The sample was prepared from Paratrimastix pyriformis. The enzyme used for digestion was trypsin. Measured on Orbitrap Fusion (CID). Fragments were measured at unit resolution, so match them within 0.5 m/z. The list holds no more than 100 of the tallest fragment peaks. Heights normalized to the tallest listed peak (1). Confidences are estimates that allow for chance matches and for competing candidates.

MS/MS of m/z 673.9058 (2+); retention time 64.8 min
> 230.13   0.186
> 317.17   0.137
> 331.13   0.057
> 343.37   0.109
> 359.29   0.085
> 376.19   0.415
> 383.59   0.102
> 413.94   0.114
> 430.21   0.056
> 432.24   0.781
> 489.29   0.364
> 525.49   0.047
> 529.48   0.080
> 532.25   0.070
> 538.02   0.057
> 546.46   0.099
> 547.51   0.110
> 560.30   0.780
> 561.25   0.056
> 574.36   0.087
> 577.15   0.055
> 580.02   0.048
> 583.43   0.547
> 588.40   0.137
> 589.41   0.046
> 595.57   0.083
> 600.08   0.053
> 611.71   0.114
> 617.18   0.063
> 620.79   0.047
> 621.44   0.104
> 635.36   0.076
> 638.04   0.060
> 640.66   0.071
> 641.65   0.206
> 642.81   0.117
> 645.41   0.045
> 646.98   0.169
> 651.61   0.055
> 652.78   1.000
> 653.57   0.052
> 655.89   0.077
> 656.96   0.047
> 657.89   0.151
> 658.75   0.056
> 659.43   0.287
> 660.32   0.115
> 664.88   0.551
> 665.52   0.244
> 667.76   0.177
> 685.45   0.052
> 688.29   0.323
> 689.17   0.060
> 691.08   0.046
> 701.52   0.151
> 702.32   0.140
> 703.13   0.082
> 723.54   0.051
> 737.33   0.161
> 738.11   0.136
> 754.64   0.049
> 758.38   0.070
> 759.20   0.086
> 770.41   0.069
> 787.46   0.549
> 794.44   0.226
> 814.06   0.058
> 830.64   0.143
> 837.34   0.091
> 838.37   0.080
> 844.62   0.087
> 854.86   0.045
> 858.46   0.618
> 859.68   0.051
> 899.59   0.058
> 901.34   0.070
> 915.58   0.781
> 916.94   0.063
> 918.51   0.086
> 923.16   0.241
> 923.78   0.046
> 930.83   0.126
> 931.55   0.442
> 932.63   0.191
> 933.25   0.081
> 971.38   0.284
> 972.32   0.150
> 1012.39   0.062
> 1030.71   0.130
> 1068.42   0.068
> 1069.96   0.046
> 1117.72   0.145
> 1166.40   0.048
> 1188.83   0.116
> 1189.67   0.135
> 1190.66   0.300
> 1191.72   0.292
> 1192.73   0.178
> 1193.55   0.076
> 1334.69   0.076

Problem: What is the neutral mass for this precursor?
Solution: M = (m/z − 1.00728) × 2 = 1345.797 Da.

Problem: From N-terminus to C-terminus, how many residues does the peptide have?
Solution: A total of 9 residues.

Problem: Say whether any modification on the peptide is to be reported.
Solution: Yes. Present: a TMT 6/10/11-plex tag on the N-terminus and a TMT 6/10/11-plex tag on K9.

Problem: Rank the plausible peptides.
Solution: [TMT6plex]-SDGAQVAIK[TMT6plex] [99%]

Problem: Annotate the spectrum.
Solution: b2 at 432.24, y7 at 915.58, y3 or b4 at 560.30, y6 at 858.46, prec-H2O^2+ at 664.88, y5 at 787.46, y1 at 376.19, y2 or b3 at 489.29, b5 at 688.29, y4 at 659.43, b8 at 971.38, b8 iso1 at 972.32, b1 at 317.17, y8 at 1030.71, y4 iso1 at 660.32, y1-NH3 at 359.29, a4 at 532.25, b5 iso1 at 689.17

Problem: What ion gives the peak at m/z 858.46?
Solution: Identity of m/z 858.46: y6 - the last 6 residues (AQVAIK), charge 1+.

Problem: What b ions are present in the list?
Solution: b1, b2, b5 and b8.